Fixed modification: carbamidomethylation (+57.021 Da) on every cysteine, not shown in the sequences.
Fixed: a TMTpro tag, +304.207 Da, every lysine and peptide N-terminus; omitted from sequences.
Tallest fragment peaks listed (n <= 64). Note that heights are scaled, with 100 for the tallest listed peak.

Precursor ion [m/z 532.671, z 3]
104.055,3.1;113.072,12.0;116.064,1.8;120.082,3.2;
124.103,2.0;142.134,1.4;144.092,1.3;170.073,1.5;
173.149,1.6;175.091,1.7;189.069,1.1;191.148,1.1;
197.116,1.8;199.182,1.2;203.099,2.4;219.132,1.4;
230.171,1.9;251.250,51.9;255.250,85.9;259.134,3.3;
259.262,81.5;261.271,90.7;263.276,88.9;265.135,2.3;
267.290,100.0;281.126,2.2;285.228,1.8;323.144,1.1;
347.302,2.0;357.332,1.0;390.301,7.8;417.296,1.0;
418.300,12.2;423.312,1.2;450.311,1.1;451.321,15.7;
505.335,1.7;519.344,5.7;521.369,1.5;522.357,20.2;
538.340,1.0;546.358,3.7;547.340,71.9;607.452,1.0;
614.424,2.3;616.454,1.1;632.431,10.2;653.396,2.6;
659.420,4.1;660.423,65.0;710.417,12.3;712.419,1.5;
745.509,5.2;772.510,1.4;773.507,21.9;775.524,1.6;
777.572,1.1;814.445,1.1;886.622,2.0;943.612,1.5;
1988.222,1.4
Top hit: LELLLGMAK (confidence 99%)
Modifications: only the fixed ones | Molecular formula: C61[13C]14H132N12[15N]4O18S | Theoretical neutral mass: 1594.9977 Da | Cleavages seen: 8 of 8
Peak annotations: b2 547.340; b3 660.423; b4 773.507; y2 522.357; y1 451.321; y4 710.417; b1 418.300; a3 632.431; a1 390.301; a2 519.344; a4 745.509; y3 653.396; b6 943.612

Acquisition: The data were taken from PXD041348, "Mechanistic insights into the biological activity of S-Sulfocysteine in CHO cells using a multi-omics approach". Taxon: Cricetulus griseus. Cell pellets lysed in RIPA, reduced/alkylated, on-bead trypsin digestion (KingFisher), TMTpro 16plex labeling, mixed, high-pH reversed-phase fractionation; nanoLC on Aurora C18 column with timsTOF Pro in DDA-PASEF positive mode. Conditions of this sample: run type: fraction series; strain: CHO-K1 GS; material: cells; extract: tryptic peptides, high pH reversed-phase fraction; fraction: fraction 4. The enzyme used for digestion was trypsin. Acquisition instrument: timsTOF Pro.